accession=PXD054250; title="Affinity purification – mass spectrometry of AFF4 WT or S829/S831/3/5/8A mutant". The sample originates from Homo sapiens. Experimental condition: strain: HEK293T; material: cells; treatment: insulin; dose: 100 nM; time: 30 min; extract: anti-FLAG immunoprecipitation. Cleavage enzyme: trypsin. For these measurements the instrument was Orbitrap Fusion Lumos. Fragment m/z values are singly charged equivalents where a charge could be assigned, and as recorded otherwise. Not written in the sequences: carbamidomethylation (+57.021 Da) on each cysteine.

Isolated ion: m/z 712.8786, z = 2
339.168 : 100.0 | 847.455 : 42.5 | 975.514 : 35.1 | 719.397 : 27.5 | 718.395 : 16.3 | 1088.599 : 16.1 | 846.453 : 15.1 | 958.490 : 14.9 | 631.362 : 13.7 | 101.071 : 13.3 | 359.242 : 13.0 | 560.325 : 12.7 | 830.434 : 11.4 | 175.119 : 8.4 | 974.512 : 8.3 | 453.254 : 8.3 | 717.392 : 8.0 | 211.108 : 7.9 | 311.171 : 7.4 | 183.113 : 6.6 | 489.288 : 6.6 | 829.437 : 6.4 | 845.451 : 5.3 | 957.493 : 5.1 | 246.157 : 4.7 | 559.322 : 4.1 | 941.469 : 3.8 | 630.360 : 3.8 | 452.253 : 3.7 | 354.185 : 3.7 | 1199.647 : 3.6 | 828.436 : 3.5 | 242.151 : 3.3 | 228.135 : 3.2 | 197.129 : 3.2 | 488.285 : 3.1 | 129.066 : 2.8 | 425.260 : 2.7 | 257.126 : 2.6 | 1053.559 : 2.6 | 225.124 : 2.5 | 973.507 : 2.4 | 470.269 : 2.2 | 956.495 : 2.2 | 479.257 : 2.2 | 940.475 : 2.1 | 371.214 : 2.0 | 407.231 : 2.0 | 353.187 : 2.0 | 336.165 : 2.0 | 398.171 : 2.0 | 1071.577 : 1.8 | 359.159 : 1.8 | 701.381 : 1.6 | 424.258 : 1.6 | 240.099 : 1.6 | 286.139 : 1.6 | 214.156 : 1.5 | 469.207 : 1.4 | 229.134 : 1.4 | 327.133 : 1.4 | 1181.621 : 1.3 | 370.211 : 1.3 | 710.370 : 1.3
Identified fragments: nothing assigned
Putative IDs: no peptide assigned
Measured neutral mass: 1423.743 Da